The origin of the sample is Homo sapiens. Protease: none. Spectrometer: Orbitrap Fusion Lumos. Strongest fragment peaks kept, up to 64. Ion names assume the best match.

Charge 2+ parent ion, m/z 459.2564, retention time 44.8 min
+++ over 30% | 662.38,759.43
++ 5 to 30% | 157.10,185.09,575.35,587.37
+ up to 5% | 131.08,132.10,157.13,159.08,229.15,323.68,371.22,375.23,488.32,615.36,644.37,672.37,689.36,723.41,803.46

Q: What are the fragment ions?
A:
y1+ +L	132.10
y3+ +RS	375.23
y4+ +I	488.32
y5+ +S	575.35
y6+ +S	662.38
y7+ +P	759.43
b2+ +AS	159.08
y6-H2O+	644.37
y7-H2O++	371.22
a2+	131.08
internal-SP-CO	157.10
internal-SP	185.09

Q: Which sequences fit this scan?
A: {"ASPSSIRSL": "99%"}

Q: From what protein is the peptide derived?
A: DNA replication licensing factor MCM5 (MCM5, P33992), residues 132 to 140.